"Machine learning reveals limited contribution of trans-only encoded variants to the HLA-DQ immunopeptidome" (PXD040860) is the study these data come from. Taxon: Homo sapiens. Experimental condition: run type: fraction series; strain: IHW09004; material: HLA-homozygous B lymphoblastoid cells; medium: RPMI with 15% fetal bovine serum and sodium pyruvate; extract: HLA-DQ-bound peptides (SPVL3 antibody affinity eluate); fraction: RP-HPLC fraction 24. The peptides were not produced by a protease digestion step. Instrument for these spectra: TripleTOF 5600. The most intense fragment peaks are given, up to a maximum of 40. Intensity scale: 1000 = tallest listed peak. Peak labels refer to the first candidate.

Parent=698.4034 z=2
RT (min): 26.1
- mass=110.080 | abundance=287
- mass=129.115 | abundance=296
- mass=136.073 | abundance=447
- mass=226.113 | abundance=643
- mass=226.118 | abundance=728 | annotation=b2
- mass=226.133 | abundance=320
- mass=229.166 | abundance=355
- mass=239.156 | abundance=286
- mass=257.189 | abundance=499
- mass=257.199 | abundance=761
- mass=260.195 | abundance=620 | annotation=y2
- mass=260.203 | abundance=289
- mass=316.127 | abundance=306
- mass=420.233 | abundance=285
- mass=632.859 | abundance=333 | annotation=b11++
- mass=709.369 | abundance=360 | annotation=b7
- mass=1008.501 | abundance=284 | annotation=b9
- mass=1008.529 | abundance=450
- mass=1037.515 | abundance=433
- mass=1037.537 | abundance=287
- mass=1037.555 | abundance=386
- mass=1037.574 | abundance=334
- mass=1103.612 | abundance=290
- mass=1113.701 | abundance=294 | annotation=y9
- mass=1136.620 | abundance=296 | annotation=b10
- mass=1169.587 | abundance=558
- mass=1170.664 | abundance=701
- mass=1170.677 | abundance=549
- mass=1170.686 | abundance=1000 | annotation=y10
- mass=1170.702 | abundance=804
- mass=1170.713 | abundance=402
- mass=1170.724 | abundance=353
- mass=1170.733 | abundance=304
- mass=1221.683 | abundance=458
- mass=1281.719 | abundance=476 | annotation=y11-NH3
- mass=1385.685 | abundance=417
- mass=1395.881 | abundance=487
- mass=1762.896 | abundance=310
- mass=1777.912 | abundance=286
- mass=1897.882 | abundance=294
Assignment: PQGPSLEWLKKL (0.99)
Mods: none
Calculated monoisotopic mass: 1394.7922 Da
Precursor error: +0.0 ppm
Bond coverage: 6 of 11
From protein: NADH dehydrogenase [ubiquinone] 1 alpha subcomplex subunit 3 (NDUFA3, O95167)
Protein positions: 73-84